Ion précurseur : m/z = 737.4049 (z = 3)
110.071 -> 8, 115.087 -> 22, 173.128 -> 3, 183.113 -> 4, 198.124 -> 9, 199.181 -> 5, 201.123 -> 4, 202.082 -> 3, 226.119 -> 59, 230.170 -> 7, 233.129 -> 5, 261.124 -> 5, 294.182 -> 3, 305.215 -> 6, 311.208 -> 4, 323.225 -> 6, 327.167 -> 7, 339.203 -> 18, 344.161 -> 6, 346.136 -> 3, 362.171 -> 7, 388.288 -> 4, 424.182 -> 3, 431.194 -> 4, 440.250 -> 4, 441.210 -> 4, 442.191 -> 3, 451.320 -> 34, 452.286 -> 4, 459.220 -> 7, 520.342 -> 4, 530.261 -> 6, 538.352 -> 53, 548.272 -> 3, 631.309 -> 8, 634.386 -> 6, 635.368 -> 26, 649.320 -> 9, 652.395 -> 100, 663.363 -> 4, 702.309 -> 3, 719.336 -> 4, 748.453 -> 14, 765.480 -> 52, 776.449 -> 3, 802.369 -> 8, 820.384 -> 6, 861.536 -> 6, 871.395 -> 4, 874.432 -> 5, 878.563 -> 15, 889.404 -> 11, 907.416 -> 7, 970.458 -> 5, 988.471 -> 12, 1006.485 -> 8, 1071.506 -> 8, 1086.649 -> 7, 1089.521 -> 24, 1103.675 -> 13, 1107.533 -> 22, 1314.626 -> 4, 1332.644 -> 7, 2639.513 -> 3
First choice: LSGSNPYTSVTPQIINSK[TMTpro]
Reliability: confident
Modified residues: a TMTpro tag on K18
Elemental formula: C91[13C]7H161N23[15N]2O32
Calculated mass: 2209.1915 Da
Intensity explained: 85%
Bond coverage: 12 of 17
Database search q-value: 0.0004
Observed mass: 2209.193 Da
Explained peaks: {"652.395": "y3", "226.119": "int(PQ)", "538.352": "y2", "765.480": "y4", "451.320": "y1", "635.368": "y3-NH3", "1089.521": "b11-H2O", "1107.533": "b11", "339.203": "int(PQI)", "878.563": "y5", "748.453": "y4-NH3", "1103.675": "y7", "988.471": "b10-H2O", "889.404": "b9-H2O", "198.124": "int(PQ-CO)", "649.320": "int(PYTSVT)", "802.369": "b8-H2O", "1006.485": "b10", "362.171": "int(PYT)", "327.167": "b4-H2O", "1332.644": "b13", "459.220": "b5", "1086.649": "y7-NH3", "907.416": "b9", "820.384": "b8", "634.386": "y3-H2O", "305.215": "whole tag", "861.536": "y5-NH3", "344.161": "int(PYT-H2O)", "261.124": "int(PY)", "233.129": "int(PY-CO)", "719.336": "b7", "1314.626": "b13-H2O", "452.286": "int(PQII)", "201.123": "b2", "183.113": "b2-H2O", "441.210": "b5-H2O", "520.342": "y2-H2O", "440.250": "int(TPQI)", "442.191": "b5-NH3", "702.309": "b7-NH3", "202.082": "int(SN)", "548.272": "int(PYTSV)", "173.128": "a2", "346.136": "int(SGSN)"}

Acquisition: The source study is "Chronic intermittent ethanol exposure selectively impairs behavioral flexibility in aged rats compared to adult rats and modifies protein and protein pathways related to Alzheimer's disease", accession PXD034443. The analysed material came from Rattus norvegicus. Experimental condition: material: hippocampus; time: young adult (8 weeks old at start); tmt mix: ethanol gavage and water gavage rats; fraction: 3. Peptides were generated by digestion with trypsin. Measured on Q Exactive HF.